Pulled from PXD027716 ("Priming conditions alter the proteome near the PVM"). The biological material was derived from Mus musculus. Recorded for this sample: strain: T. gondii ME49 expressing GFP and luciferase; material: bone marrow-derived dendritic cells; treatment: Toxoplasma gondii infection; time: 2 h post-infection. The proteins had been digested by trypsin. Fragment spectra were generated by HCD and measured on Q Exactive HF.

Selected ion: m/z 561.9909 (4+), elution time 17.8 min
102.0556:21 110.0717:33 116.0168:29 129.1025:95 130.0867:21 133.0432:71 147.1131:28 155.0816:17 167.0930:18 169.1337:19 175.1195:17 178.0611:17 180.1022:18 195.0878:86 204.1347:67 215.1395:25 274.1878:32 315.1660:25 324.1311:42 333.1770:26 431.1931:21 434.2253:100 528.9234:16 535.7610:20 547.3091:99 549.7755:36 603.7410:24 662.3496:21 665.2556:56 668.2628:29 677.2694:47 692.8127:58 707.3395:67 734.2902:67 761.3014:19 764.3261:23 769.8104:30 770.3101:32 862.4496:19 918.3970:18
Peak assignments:
147.1131 y1 +K
204.1347 y2 +G
333.1770 y3 +E
167.0930 y3++
434.2253 y4 +T
547.3091 y5 +L
707.3395 y6 +C[Carbamidomethyl]
195.0878 b2 +GH
324.1311 b3 +E
677.2694 b13++
734.2902 b14++ +N
769.8104 b15++ +A
129.1025 y1-H2O
130.0867 y1-NH3
315.1660 y3-H2O
603.7410 b12-H2O++
668.2628 b13-H2O++
761.3014 b15-NH3++
215.1395 internal LT
102.0556 Imm-E
110.0717 Imm-H
133.0432 Imm-C(cam)
770.3101 b15++ iso1
Suggested sequence: GHETSGNTDHSTENAC[Carbamidomethyl]LTEGK [99%]
Modifications: carbamidomethylation on C16 | Precursor error: -0.2 ppm | Explained intensity: 71% | Bond coverage: 10 of 20 | Species: Mus musculus | Neutral mass: 2243.934 Da | Order taken from the database: G1-H2, T4-E13